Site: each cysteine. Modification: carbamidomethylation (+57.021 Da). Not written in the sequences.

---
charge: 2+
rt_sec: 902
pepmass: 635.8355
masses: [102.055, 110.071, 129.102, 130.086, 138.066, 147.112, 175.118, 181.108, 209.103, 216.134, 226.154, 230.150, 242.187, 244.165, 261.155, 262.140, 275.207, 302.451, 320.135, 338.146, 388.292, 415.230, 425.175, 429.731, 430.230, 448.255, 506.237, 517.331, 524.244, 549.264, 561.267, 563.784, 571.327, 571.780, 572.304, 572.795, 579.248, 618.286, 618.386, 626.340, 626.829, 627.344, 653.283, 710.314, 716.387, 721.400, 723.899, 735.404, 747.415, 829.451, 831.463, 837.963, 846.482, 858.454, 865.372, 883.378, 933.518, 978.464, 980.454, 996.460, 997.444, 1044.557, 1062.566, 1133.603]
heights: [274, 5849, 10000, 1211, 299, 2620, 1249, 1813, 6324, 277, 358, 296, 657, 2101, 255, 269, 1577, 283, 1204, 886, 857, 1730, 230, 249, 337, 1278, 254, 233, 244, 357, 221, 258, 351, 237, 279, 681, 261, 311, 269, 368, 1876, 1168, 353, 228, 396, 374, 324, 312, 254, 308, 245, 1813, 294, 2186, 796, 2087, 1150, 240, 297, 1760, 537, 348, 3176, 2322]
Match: HAESVETELKK
Match confidence: 0.99
Modifications: none | Calculated monoisotopic mass: 1269.6565 Da | Mass error: -0.0 ppm | Share of listed intensity explained: 74% | Cleavages seen: 10 of 10 | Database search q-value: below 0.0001 | Neutral mass: 1269.656 Da
Peak labels:
102.055: immonium E
110.071: immonium H
129.102: y1-H2O+
130.086: y1-NH3+
147.112: y1+
181.108: a2+
209.103: b2+
242.187: internal-LK
275.207: y2+
320.135: b3-H2O+
338.146: b3+
388.292: y3+
415.230: y7-NH3++
425.175: b4+
506.237: b5-H2O+
517.331: y4+
524.244: b5+
618.386: y5+
626.829: precursor-H2O++
653.283: b6+
747.415: y6+
829.451: y7-NH3+
846.482: y7+
865.372: b8-H2O+
883.378: b8+
933.518: y8+
978.464: b9-H2O+
996.460: b9+
1044.557: y9-H2O+
1062.566: y9+
1133.603: y10+

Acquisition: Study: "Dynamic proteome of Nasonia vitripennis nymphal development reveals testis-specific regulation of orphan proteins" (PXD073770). In terms of species, the sample is from Nasonia vitripennis. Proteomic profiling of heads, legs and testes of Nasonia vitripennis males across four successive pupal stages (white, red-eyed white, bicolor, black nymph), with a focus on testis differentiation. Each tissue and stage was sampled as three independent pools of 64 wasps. enzyme=trypsin. Spectrometer: Q Exactive HF.